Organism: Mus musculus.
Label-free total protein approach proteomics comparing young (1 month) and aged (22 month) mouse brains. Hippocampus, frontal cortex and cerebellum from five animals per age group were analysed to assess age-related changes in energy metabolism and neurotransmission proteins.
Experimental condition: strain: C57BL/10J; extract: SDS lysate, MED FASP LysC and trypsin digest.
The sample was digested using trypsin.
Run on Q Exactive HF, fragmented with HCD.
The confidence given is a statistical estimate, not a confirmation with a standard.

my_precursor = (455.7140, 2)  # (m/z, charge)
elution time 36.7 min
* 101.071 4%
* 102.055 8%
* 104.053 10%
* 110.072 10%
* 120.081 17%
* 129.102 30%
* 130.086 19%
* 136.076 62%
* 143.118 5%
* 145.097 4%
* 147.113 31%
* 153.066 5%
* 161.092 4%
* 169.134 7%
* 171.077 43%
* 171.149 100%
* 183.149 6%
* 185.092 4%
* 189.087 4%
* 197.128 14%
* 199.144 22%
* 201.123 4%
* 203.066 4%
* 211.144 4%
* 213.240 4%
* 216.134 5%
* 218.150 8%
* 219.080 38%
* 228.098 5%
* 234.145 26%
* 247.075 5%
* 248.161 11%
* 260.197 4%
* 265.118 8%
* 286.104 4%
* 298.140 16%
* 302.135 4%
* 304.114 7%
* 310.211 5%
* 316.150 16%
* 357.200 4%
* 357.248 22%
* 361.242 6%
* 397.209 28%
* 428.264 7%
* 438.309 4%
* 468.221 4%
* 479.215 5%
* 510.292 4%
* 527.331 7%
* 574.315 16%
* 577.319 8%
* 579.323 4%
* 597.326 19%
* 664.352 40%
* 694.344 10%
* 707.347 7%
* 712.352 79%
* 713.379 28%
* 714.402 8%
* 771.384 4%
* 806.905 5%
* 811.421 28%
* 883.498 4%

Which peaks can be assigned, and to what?
147.11: y1, 248.16: y2, 361.24: y3, 577.32: y5, 664.35: y6, 247.08: b2, 129.10: y1-H2O, 130.09: y1-NH3, 219.08: a2, 102.06: imm(E), 104.05: imm(M)

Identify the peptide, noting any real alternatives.
DMSSELTK
Chance of being right: 0.99
Competing matches: -
Likely also present: VVDSLYSK [z=2] - 199.14: b2, 234.15: y2, 397.21: y3, 510.29: y4, 597.33: y5, 712.35: y6, 811.42: y7